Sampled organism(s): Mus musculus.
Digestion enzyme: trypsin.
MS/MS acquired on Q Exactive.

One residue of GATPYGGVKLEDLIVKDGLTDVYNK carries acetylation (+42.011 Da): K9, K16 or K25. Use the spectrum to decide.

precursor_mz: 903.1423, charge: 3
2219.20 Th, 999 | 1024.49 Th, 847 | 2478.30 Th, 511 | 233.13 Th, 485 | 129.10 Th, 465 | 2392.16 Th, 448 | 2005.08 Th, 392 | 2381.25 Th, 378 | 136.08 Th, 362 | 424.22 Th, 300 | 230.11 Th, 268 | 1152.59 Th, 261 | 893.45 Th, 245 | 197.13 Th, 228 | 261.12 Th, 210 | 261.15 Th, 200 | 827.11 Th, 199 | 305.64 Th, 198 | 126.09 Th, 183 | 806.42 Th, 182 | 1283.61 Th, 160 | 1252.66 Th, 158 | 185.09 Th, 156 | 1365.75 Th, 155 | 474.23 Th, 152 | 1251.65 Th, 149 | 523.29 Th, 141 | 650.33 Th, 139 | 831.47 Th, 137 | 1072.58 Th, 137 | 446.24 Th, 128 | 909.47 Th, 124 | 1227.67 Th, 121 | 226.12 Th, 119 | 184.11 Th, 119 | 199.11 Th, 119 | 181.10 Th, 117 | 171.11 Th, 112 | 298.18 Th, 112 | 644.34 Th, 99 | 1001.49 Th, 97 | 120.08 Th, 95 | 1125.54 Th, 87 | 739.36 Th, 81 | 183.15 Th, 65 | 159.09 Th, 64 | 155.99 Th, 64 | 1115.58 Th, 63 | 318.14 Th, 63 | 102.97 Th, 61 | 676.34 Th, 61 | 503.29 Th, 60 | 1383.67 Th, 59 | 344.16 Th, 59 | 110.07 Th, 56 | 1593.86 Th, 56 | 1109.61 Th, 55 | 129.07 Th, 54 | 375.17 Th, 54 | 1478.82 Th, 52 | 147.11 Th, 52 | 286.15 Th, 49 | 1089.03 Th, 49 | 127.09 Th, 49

Site: K9. Peptide: GATPYGGVK[+42.0106]LEDLIVKDGLTDVYNK. Supporting ion data: b11 at 1115.58, y10 at 1152.59 and y11 at 1251.65. Fit: K9, not K16. With the modification on K9 there is a fit to y3 at 424.22, y9 at 1024.49 and y10 at 1152.59; with it on K25 there is not.

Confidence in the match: 0.99
Peak labels: 147.11 (y1), 261.15 (y2), 424.22 (y3), 523.29 (y4), 739.36 (y6), 909.47 (y8), 1024.49 (y9), 1152.59 (y10), 1251.65 (y11), 2005.08 (y17), 1109.61 (y20^2+), 2381.25 (y21), 2478.30 (y22), 129.07 (b2), 230.11 (b3), 1115.58 (b11), 129.10 (y1-H2O), 1072.58 (y19-NH3^2+), 318.14 (internal-PYG), 375.17 (internal-PYGG), 474.23 (internal-PYGGV), 644.34 (internal-PYGGVK[+42.0106]), 126.09 (immonium K(ac)-NH3), 136.08 (immonium Y), 1252.66 (y11 isotope)